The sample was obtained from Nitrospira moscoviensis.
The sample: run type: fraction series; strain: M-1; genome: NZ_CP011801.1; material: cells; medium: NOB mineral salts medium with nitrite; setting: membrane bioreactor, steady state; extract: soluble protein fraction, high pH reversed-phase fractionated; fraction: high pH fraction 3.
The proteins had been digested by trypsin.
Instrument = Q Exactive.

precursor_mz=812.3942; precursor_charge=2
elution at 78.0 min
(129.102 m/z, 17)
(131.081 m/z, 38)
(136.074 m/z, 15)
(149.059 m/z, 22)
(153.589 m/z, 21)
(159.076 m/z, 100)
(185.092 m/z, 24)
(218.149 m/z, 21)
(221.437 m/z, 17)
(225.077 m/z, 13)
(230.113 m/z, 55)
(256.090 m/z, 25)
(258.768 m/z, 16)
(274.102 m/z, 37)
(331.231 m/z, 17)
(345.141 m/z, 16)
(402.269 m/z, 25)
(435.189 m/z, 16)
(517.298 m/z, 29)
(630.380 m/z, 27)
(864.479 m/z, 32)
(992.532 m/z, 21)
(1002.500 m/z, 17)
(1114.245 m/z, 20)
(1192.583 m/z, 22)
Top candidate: SAASDAEQAYIDALAK
ID confidence: 0.99
Elemental formula: C69H110N18O27; Error: -3.0 ppm; Explained intensity: 72%; Backbone bonds with an ion: 9 of 15; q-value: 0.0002; Precursor neutral mass: 1622.774 Da; Stretches of unproven order: S1-A2, S4-E7, A9-Y10, A15-K16
Marked peaks:
(129.102 m/z, 17) y1-H2O
(131.081 m/z, 38) a2
(136.074 m/z, 15) imm Y
(149.059 m/z, 22) n/a
(153.589 m/z, 21) n/a
(159.076 m/z, 100) b2
(185.092 m/z, 24) n/a
(218.149 m/z, 21) y2
(221.437 m/z, 17) n/a
(225.077 m/z, 13) n/a
(230.113 m/z, 55) b3
(256.090 m/z, 25) ASD-H2O internal
(258.768 m/z, 16) n/a
(274.102 m/z, 37) ASD internal
(331.231 m/z, 17) y3
(345.141 m/z, 16) AASD internal
(402.269 m/z, 25) y4
(435.189 m/z, 16) n/a
(517.298 m/z, 29) y5
(630.380 m/z, 27) y6
(864.479 m/z, 32) y8
(992.532 m/z, 21) y9
(1002.500 m/z, 17) n/a
(1114.245 m/z, 20) n/a
(1192.583 m/z, 22) n/a